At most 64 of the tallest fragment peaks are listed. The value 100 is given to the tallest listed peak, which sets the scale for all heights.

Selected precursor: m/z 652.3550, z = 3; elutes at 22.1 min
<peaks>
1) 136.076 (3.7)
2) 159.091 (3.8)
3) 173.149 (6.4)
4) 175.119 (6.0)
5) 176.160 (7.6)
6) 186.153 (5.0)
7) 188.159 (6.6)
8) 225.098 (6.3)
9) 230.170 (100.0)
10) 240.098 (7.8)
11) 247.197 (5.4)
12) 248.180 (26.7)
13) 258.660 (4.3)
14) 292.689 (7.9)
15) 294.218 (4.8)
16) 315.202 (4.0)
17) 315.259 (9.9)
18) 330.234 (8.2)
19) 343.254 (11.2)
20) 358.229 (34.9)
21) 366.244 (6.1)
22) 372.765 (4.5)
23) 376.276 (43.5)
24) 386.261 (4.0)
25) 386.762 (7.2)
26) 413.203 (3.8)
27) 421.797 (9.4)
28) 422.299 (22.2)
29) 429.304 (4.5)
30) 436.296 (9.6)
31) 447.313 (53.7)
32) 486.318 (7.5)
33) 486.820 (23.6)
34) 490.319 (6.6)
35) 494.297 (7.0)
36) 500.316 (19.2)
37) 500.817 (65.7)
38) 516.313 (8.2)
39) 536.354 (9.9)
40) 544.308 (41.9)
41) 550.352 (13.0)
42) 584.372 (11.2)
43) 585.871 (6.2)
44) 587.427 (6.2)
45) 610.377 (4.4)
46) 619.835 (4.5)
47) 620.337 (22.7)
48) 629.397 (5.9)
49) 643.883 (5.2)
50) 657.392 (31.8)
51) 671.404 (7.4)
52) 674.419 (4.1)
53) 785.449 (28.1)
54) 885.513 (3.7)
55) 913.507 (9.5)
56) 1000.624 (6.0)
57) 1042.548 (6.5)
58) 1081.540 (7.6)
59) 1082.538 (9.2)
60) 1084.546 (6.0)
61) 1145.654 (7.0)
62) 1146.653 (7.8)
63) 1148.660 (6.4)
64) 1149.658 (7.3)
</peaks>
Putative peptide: (+229.16)-QWLQQEQNSHAK(+229.16)
Reliability: 0.99
Could also be: n/a
Mods: a TMT 6/10/11-plex tag on the N-terminus and a TMT 6/10/11-plex tag on K12 | Monoisotopic mass: 1954.0427 Da | Mass error: +0.3 ppm | Intensity explained: 48% | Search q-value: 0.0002 | Order not fixed by the main ion series: Q7-N8
What each peak is: 230.170: intact tag, 447.313: y2, 376.276: y1, 544.308: b2, 358.229: b1, 657.392: b3, 785.449: b4, 584.372: y3, 913.507: b5, 330.234: a1, 516.313: a2, 292.689: y3++, 671.404: y4, 1042.548: b6, 629.397: a3, 429.304: y2-H2O, 159.091: immonium W, 885.513: a5

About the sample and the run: The biological source of the sample is Rattus norvegicus. Sample conditions: material: whole brain. Protein digestion was performed with trypsin. Fragmentation by HCD; spectra measured on Orbitrap Fusion.